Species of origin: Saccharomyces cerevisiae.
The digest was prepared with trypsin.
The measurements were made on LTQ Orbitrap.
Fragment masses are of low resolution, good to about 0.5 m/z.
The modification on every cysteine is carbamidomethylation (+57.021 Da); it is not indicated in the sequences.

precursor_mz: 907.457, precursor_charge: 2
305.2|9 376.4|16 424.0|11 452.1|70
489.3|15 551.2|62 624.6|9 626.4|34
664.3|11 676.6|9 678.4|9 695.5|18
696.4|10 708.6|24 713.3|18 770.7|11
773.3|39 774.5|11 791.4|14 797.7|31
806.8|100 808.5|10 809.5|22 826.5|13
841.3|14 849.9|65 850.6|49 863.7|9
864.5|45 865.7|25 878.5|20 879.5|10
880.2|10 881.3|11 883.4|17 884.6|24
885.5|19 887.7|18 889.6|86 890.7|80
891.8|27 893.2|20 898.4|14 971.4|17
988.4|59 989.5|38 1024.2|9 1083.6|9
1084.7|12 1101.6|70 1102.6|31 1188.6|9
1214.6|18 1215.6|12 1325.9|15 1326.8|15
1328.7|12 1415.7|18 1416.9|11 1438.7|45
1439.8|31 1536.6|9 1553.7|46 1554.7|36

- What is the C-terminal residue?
  K, that is, lysine.

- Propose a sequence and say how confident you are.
  DSPVSNILSQFHIDNK
Posterior probability: 0.99

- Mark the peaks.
  489.3 [y4]; 551.2 [y9^2]; 626.4 [y5]; 708.6 [y12^2]; 713.3 [b7]; 773.3 [y6]; 774.5 [y6 isotope]; 806.8 [y14^2]; 826.5 [b8]; 849.9 [y15^2]; 883.4 [y7-H2O]; 898.4 [precursor-H2O^2]; 988.4 [y8]; 989.5 [y8 isotope]; 1101.6 [y9]; 1102.6 [y9 isotope]; 1188.6 [b11]; 1214.6 [y10]; 1215.6 [y10 isotope]; 1328.7 [y11]; 1415.7 [y12]; 1416.9 [y12 isotope]; 1438.7 [b13]; 1439.8 [b13 isotope]; 1553.7 [b14]; 1554.7 [b14 isotope]

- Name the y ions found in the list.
  y4, y5, y6, y8, y9, y10, y11, y12, y14 and y15.

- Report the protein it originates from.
  Enolase-phosphatase E1 (UTR4, P32626), residues 44 to 59.

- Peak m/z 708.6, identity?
  The peak at m/z 708.6 is assigned to y12^2, which represents the last 12 residues (SNILSQFHIDNK), charge 2+.

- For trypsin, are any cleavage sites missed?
  No missed sites.